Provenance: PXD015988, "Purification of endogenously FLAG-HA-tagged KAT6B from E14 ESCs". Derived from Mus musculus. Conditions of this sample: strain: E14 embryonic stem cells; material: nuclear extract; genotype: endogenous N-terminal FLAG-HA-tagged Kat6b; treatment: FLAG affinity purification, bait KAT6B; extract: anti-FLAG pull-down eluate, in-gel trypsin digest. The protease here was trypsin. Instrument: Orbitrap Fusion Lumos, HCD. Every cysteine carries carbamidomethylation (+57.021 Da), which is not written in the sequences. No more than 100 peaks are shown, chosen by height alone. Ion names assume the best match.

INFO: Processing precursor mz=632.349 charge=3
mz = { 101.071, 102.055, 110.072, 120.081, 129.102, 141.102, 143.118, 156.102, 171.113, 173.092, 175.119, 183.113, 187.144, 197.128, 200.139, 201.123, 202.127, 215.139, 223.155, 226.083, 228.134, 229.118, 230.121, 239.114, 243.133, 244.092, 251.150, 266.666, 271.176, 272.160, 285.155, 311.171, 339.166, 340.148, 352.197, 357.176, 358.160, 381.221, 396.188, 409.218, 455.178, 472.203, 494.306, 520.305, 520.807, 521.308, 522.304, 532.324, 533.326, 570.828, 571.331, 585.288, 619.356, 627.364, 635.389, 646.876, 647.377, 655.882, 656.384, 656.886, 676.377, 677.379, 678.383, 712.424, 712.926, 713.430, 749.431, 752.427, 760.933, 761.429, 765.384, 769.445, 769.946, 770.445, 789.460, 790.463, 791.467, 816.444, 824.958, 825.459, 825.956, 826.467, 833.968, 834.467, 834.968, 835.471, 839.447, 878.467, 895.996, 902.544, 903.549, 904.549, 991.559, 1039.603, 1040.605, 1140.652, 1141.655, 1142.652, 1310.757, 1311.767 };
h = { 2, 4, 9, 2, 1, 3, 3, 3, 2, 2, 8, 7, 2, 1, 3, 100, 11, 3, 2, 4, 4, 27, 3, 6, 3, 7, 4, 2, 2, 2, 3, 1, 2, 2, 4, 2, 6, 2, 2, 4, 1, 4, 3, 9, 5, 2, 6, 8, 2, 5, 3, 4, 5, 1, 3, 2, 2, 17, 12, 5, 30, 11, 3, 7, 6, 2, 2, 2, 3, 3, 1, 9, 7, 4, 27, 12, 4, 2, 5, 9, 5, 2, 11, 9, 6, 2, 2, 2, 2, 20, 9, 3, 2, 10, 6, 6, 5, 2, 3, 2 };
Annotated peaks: y1 at 175.119, y4 at 532.324, y4^2+ at 266.666, y5 at 619.356, y6 at 676.377, y7 at 789.460, y8 at 902.544, y9 at 1039.603, y9^2+ at 520.305, y10 at 1140.652, y10^2+ at 570.828, y12 at 1310.757, y12^2+ at 655.882, y13^2+ at 712.424, y14^2+ at 769.445, y15^2+ at 833.968, b2 at 229.118, b3 at 358.160, b4 at 472.203, b5 at 585.288, y2-NH3 at 271.176, y12-H2O^2+ at 646.876, y14-NH3^2+ at 760.933, y15-H2O^2+ at 824.958, y15-NH3^2+ at 825.459, b3-H2O at 340.148, b4-NH3 at 455.178, a2 at 201.123, int LG-CO at 143.118, int LG at 171.113, int LT-CO at 187.144, int LT-H2O at 197.128, int NL-CO at 200.139, int LT at 215.139, int HL-CO at 223.155, int EN-H2O at 226.083, int NL at 228.134, int TH at 239.114, int LE at 243.133, int EN at 244.092, int HL at 251.150, int GLT at 272.160, int NLG at 285.155, int LEN-H2O at 339.166, int LTH at 352.197, int LEN at 357.176, int GLTH at 409.218, immonium E at 102.055, immonium H at 110.072, immonium F at 120.081, a2 13C at 202.127, b2 13C at 230.121, y9^2+ 13C at 520.807, y9^2+ 13C2 at 521.308, y4 13C at 533.326, y10^2+ 13C at 571.331, y12-H2O^2+ 13C at 647.377, y12^2+ 13C at 656.384, y12^2+ 13C2 at 656.886, y6 13C at 677.379, y6 13C2 at 678.383, y13^2+ 13C at 712.926, y13^2+ 13C2 at 713.430, y14-NH3^2+ 13C at 761.429, y14^2+ 13C at 769.946, y14^2+ 13C2 at 770.445, y7 13C at 790.463, y7 13C2 at 791.467, y15-NH3^2+ 13C at 825.956, y15^2+ 13C at 834.467, y15^2+ 13C2 at 834.968, y15^2+ 13C3 at 835.471, y8 13C at 903.549, y8 13C2 at 904.549, y9 13C at 1040.605, y10 13C at 1141.655, y10 13C2 at 1142.652, y12 13C at 1311.767
Best match: DLENLGLTHLIGSPFLR, 99%
Molecular formula: C86H139N23O25 | Share of listed intensity explained: 91% | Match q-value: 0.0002 | From protein: Nucleolar protein 10 (Nol10, Q5RJG1) | Measured neutral mass: 1894.025 Da